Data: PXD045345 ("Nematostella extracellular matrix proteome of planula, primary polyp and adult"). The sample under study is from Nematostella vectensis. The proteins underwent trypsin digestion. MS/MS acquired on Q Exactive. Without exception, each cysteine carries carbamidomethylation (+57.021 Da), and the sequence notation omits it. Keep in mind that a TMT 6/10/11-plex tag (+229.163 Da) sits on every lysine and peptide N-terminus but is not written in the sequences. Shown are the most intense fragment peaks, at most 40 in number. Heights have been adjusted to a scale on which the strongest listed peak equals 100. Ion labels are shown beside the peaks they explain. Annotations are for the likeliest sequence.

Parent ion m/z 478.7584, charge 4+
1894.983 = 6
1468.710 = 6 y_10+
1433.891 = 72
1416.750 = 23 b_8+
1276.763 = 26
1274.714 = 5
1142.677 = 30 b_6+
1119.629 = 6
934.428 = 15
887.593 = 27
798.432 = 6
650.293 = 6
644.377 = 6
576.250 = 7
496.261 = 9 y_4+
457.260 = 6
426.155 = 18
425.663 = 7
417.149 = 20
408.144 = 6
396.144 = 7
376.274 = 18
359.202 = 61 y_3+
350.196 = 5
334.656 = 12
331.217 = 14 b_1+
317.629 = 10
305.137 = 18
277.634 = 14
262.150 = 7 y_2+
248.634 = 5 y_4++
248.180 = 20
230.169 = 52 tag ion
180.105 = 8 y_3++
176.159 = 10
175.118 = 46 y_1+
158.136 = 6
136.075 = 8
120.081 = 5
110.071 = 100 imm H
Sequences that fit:
- TIPEKDCNHPSR, almost certain
Calculated mass: 1911.0038 Da | Error: +0.3 ppm